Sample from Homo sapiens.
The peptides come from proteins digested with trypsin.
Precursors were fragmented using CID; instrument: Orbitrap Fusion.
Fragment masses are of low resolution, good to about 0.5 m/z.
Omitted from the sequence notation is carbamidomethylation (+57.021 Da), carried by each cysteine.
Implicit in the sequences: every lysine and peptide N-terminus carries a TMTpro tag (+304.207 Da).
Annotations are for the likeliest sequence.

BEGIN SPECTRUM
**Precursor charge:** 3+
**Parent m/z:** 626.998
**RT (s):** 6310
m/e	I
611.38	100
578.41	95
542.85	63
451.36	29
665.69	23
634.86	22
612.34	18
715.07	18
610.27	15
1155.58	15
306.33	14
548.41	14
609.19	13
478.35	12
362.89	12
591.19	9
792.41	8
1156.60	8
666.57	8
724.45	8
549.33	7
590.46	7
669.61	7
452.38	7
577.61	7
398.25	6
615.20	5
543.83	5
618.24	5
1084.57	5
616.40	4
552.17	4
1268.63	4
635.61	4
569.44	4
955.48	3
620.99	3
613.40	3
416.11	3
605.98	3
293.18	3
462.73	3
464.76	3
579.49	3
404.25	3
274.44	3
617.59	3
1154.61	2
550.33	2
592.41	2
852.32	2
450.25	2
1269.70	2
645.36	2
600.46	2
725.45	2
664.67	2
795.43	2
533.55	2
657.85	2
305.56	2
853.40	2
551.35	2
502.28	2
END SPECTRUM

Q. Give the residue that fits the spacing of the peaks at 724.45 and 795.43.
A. gap=70.98; residue=alanine (A); residue mass=71.04

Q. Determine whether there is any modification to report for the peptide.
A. Modifications to report: none.

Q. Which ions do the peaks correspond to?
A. 451.36 y1 +K; 611.38 y2 +C; 306.33 y2²⁺; 724.45 y3 +I; 362.89 y3²⁺; 795.43 y4 +A; 398.25 y4²⁺; 462.73 y5²⁺ +E; 645.36 y8²⁺ +SDY; 404.25 b1 +V; 590.46 b3 +AD; 792.41 b5 +SD; 955.48 b6 +Y; 478.35 b6²⁺; 1084.57 b7 +E; 542.85 b7²⁺; 1155.58 b8 +A; 578.41 b8²⁺; 1268.63 b9 +I; 634.86 b9²⁺; 715.07 b10²⁺ +C; 452.38 y1 iso1; 612.34 y2 iso1; 725.45 y3 iso1; 1156.60 b8 iso1; 1269.70 b9 iso1

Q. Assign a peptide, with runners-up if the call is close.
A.
* VADSDYEAICK: 0.99

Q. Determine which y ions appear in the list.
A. y1, y2, y3, y4, y5 and y8.

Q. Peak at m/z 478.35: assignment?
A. The ion b6²⁺ accounts for m/z 478.35: the first 6 residues (VADSDY), charge 2+.

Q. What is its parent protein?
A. Isoform 2 of Myomegalin (PDE4DIP, Q5VU43-2), residues 175 to 185 (not unique: other genes encoding it, 1).